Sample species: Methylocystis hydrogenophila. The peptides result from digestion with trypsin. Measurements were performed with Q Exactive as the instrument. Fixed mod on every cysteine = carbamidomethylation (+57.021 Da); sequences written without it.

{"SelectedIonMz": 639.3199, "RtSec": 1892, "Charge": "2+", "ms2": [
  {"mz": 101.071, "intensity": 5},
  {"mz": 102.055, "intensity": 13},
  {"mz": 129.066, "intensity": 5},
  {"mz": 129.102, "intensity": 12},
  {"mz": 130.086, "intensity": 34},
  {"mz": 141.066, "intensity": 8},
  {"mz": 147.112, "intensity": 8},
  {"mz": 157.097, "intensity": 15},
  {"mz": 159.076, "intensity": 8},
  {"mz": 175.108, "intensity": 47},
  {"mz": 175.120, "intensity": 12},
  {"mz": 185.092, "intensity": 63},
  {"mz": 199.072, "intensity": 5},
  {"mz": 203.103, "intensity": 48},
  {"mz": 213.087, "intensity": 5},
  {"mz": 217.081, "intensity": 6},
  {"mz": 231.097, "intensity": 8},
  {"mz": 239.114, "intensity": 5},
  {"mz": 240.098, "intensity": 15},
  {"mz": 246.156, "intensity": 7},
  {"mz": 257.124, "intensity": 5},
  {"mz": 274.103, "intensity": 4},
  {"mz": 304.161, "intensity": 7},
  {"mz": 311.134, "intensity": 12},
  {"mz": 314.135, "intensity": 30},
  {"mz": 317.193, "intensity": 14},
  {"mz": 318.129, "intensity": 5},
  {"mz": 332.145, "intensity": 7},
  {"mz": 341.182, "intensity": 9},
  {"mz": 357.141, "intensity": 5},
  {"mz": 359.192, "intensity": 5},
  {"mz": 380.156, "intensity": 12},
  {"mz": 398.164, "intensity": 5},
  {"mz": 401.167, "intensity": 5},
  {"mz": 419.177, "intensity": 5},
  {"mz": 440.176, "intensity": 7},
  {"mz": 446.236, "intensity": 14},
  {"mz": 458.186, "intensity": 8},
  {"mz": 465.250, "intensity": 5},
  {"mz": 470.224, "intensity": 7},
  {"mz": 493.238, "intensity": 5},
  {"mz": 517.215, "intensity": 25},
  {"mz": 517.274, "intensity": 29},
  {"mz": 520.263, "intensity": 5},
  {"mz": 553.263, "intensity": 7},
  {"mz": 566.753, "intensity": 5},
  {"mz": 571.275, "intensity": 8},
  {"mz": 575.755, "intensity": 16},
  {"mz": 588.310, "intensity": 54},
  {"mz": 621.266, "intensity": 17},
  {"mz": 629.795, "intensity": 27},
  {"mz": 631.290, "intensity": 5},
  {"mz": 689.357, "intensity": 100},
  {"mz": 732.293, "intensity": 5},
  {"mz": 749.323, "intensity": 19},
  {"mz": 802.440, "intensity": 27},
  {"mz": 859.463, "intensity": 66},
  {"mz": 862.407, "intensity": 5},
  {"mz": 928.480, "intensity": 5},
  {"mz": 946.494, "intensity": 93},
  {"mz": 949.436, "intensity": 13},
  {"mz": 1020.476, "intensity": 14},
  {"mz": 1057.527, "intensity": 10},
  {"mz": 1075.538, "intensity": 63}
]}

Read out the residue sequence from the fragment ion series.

From precursor m/z 639.3199 and charge 2+, the neutral mass comes to 1276.625 Da.

The y ions, taken from the C-terminus, build up from water plus a proton (19.018):
y1 175.120: +156.102 = R
y2 246.156: +71.036 = A
y3 317.193: +71.037 = A
y4 446.236: +129.043 = E
y5 517.274: +71.038 = A
y6 588.310: +71.036 = A
y7 689.357: +101.047 = T
y8 802.440: +113.083 = L/I
y9 859.463: +57.023 = G
y10 946.494: +87.031 = S
y11 1075.538: +129.044 = E
MH+ - last y ion: 202.09 = possibly A + M, or T + T (order not shown)

Here is the b series, read from the N-terminus and starting from a proton (1.007):
b2 203.103: +202.096 = possibly A + M, or T + T (order not shown)
b3 332.145: +129.042 = E
b4 419.177: +87.032 = S

Result: <gap 202.096>ESGLTAAEAAR, incomplete where a mass is shown. L = Leu or Ile.

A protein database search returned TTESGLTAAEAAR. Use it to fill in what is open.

Gap 202.096 -> TT (202.095)
Total: 1276.626 Da calculated, 1276.625 Da from the precursor.

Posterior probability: 0.99
Marked peaks:
102.055  immonium E
175.108  a2+
175.120  y1+
185.092  b2-H2O+
199.072  internal-ES-H2O
203.103  b2+
213.087  internal-TE-H2O
217.081  internal-ES
231.097  internal-TE
246.156  y2+
274.103  internal-ESG
314.135  b3-H2O+
317.193  y3+
318.129  internal-TES
332.145  b3+
359.192  internal-SGLT
401.167  b4-H2O+
419.177  b4+
446.236  y4+
458.186  b5-H2O+
517.274  y5+
571.275  b6-H2O+
588.310  y6+
689.357  y7+
802.440  y8+
859.463  y9+
928.480  y10-H2O+
946.494  y10+
1057.527  y11-H2O+
1075.538  y11+
Likely interfering peptide: QQASIQGMEER (2+, m/z 638.80): b2+ 257.124, y2+ 304.161, y5+ 621.266, y6+ 749.323, y7+ 862.407, y8+ 949.436, y9+ 1020.476